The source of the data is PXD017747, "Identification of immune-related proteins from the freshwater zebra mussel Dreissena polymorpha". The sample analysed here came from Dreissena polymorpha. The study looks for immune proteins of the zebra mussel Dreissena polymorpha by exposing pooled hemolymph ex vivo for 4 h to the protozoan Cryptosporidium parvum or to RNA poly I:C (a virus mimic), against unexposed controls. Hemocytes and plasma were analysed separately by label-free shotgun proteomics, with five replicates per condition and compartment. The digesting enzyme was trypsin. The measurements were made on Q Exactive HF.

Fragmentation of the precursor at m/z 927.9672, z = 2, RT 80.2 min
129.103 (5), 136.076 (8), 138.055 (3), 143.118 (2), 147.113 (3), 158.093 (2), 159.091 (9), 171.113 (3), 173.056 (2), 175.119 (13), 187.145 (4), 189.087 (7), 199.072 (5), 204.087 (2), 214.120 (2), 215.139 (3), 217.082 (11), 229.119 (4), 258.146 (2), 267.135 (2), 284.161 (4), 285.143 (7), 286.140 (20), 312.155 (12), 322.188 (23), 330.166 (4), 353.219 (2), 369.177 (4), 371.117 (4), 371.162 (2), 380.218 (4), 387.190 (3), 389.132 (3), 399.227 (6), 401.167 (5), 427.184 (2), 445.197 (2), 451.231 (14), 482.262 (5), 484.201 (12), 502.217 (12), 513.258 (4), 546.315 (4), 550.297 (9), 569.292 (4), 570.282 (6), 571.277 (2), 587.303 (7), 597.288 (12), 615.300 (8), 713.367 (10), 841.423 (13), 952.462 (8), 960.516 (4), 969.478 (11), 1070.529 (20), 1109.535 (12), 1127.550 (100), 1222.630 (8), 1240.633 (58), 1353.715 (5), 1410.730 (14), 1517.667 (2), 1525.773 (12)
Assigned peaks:
mz,ion
175.119,y1 +R
322.188,y2 +F
451.231,y3 +E
550.297,y4 +V
713.367,y5 +Y
841.423,y6 +Q
969.478,y7 +Q
1070.529,y8 +T
1127.550,y9 +G
1240.633,y10 +L
1353.715,y11 +L
1410.730,y12 +G
1525.773,y13 +D
217.082,b2 +DT
330.166,b3 +I
445.197,b4 +D
502.217,b5 +G
615.300,b6 +L
158.093,y1-NH3
952.462,y7-NH3
1109.535,y9-H2O
1222.630,y10-H2O
199.072,b2-H2O
312.155,b3-H2O
427.184,b4-H2O
484.201,b5-H2O
597.288,b6-H2O
189.087,a2
587.303,a6
143.118,int GL-CO
171.113,int GL
173.056,int DG
187.145,int TI-CO
215.139,int TI
229.119,int ID
286.140,int IDG
387.190,int TIDG
399.227,int IDGL
136.076,Y immonium
Match: DTIDGLLGTQQYVEFR [secure, 99%]
Formula: C82H127N21O28
Intensity explained: 83%
Source protein: Uncharacterized protein (DPMN_045243, A0A9D4D5V9)
Order not shown by the fragments: D1-T2